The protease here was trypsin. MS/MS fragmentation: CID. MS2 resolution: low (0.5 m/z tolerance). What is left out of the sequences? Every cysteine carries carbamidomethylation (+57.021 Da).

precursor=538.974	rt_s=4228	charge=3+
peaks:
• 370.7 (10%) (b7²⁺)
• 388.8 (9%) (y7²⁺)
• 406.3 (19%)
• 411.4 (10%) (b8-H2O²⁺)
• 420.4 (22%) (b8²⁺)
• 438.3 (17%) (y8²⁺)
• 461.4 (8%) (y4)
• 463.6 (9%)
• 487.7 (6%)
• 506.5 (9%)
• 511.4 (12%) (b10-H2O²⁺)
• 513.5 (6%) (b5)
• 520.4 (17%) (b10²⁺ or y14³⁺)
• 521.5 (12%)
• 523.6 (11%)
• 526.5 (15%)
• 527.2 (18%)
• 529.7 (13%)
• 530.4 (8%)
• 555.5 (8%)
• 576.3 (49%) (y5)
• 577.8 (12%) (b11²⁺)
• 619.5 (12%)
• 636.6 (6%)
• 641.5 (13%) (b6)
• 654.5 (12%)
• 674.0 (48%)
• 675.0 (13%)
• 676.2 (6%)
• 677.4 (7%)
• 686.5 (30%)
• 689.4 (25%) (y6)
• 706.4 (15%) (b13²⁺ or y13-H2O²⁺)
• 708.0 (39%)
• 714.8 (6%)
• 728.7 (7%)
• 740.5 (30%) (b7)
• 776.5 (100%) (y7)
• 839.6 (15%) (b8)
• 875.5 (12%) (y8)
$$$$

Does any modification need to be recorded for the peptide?
No, nothing to report.

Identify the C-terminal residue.
Lysine (K)

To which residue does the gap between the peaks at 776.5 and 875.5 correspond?
Gap 99.0: valine (V), residue mass 99.1.

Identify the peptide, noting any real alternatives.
{"GKLTLQVVSIDEQGK": 0.99}

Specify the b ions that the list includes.
b5, b6, b7, b8 and b11.